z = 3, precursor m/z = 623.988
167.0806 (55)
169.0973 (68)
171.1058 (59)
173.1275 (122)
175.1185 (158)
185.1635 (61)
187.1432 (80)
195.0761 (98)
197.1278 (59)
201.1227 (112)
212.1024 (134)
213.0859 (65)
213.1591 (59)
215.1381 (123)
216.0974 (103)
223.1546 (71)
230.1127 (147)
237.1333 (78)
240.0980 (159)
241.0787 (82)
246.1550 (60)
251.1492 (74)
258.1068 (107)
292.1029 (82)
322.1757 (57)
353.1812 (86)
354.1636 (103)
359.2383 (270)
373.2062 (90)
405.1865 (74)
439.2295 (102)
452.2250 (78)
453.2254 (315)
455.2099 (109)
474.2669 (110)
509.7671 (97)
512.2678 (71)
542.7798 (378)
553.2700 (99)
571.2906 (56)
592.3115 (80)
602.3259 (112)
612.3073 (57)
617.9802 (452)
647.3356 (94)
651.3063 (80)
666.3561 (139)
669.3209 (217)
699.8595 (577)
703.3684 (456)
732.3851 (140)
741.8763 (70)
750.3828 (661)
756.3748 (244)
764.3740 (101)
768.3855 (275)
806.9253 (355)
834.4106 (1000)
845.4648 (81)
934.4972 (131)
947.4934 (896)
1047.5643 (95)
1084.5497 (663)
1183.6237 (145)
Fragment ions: y1 = 175.1185, int LT-CO = 187.1432, int LT-H2O = 197.1278, int LT = 215.1381, int SQ = 216.0974, int HL-CO = 223.1546, a2 = 230.1127, int VH = 237.1333, b2-H2O = 240.0980, b2-NH3 = 241.0787, y2 = 246.1550, int HL = 251.1492, b2 = 258.1068, b3-H2O = 353.1812, b3-NH3 = 354.1636, y3 = 359.2383, int SQVH = 452.2250, b8-H2O++ = 453.2254, b4-NH3 = 455.2099, y4 = 474.2669, b9-H2O++ = 509.7671, y9++ = 542.7798, y10++ = 592.3115, y5 = 602.3259, prec-H2O+++ = 617.9802, y11-H2O++ = 647.3356, b6-H2O = 669.3209, y12++ = 699.8595, y6 = 703.3684, y13-NH3++ = 741.8763, y13++ = 750.3828, b7-H2O = 768.3855, y14++ = 806.9253, y7 = 834.4106, y8 = 947.4934, y9 = 1084.5497, y10 = 1183.6237
ID: QELTSQVHLMTQDLAR - 99%
PTMs: none; Molecular formula: C78H132N24O27S; Theoretical neutral mass: 1868.9414 Da; Bond coverage: 13 of 15; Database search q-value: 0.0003; Observed mass: 1868.942 Da; Order taken from the database: Q1-E2, S5-Q6

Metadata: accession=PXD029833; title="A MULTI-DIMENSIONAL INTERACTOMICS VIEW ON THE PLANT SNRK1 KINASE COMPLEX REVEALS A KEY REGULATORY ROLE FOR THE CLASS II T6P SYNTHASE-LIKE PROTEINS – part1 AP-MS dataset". Source organism: Arabidopsis thaliana. Protease for the digest: trypsin.